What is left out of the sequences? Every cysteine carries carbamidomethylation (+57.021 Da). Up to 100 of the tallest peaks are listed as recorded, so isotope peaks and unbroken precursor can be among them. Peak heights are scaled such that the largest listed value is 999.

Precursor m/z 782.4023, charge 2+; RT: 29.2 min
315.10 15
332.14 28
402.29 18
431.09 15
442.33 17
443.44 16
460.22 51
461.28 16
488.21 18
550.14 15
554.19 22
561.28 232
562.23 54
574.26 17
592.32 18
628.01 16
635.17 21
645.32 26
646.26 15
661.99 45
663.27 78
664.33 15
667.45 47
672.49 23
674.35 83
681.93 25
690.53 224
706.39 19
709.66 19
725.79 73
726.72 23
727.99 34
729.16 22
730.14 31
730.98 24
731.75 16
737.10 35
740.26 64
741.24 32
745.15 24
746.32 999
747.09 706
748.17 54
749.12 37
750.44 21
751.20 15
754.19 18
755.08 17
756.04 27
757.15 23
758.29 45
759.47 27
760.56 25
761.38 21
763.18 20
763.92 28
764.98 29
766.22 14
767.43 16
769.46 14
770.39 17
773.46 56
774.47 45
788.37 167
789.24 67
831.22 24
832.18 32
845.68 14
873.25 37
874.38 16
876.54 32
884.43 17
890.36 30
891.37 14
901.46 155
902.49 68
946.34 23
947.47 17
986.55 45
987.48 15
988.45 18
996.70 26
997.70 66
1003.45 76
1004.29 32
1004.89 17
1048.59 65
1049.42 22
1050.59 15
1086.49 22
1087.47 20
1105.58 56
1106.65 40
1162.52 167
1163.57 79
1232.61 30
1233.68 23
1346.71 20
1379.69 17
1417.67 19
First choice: IAGCGGFINITQNAK, 0.99
PTMs: only the fixed ones; Backbone bonds with an ion: 11 of 14; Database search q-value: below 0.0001; Neutral mass: 1562.790 Da; Order taken from the database: G3-C4, N13-K15
Explained peaks:
332.14 y3
460.22 y4
461.28 y4+i
561.28 y5
562.23 y5+i
645.32 b7-H2O
663.27 b7
664.33 b7+i
674.35 y6
690.53 y13^2
725.79 y14^2
758.29 b8-H2O
759.47 b8-H2O+i
773.46 precursor-H2O^2
788.37 y7
789.24 y7+i
890.36 b9
891.37 b9+i
901.46 y8
902.49 y8+i
1003.45 b10
1004.29 b10+i
1048.59 y9
1049.42 y9+i
1086.49 b11-H2O
1105.58 y10
1106.65 y10+i
1162.52 y11
1163.57 y11+i
1232.61 b12
1233.68 b12+i

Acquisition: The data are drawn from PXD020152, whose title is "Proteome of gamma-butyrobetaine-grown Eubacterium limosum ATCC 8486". The sample was obtained from Eubacterium limosum. Recorded for this sample: strain: ATCC 8486; genome: CP019962.1; material: cells; treatment: gamma-butyrobetaine as growth substrate; dose: 50 mM; medium: defined anaerobic low salt medium. Proteins were subjected to digestion with trypsin. The mass spectrometer used for acquisition was Orbitrap Fusion. Fragments were measured at unit resolution, so match them within 0.5 m/z.